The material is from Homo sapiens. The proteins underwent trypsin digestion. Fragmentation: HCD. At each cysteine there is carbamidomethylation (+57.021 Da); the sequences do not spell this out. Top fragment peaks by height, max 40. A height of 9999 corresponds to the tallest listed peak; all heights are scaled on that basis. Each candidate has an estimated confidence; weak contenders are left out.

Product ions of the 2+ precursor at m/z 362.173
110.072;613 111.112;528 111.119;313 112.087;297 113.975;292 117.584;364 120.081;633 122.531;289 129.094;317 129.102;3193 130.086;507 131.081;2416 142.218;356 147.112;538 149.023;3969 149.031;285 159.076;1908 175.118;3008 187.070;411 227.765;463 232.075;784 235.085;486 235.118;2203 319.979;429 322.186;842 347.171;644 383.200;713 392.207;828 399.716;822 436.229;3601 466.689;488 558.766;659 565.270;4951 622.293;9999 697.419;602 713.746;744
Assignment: TGENFR, almost certain, 99%
PTMs: none | Chemical formula: C30H46N10O11 | Bond coverage: 5 of 5 | Precursor neutral mass: 722.331 Da | Order not shown by the fragments: none
Peaks accounted for:
immonium R-17: 112.087
immonium F: 120.081
a(2): 131.081
b(2): 159.076
y(1): 175.118
int(GE): 187.070
y(2): 322.186
y(3): 436.229
y(4): 565.270
y(5): 622.293